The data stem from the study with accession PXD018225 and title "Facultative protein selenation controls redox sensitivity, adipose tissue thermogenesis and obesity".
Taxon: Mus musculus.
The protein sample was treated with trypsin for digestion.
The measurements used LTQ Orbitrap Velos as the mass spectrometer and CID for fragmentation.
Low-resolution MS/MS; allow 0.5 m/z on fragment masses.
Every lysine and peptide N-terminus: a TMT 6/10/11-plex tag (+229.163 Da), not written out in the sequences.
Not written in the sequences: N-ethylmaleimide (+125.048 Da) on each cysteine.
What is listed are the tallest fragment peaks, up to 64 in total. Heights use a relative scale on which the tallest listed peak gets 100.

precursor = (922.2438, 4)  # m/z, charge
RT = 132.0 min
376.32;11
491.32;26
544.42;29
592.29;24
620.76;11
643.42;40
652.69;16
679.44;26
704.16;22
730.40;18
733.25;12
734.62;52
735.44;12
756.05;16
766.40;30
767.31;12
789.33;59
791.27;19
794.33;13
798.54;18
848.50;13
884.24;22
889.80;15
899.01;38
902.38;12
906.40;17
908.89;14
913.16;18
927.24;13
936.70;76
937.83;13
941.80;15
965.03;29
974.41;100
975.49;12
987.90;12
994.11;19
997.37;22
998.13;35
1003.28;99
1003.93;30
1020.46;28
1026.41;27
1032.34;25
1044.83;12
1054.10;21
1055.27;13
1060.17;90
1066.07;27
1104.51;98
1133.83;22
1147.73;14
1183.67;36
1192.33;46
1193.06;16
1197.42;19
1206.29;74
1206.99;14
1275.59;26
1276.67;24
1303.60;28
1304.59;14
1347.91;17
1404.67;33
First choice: GHHVAQLDPLGILDADLDSSVPADIIS(fo)STDK
Estimated probability: 45%
Also possible: GHHVAQLDPLGILDADLDS(fo)SVPADIISSTDK, 15%; GHHVAQLDPLGILDADLDSS(fo)VPADIISSTDK, 15%
Too few site-determining ions to place the modification firmly.
Peaks accounted for (top candidate):
376.32	y1
491.32	y2
592.29	y3
679.44	y4
794.33	y5
1020.46	y7
1206.29	y9
1303.60	y10
544.42	b8 2+
734.62	b12 2+
848.50	b14 2+
884.24	b15 2+
941.80	b16 2+
998.13	b17 2+
704.16	b18 3+
733.25	b19 3+
1192.33	b21 2+
927.24	b25 3+
965.03	b26 3+
1003.28	b27 3+
1032.34	b28 3+
1066.07	b29 3+
1104.51	b30 3+
1304.59	y10 13C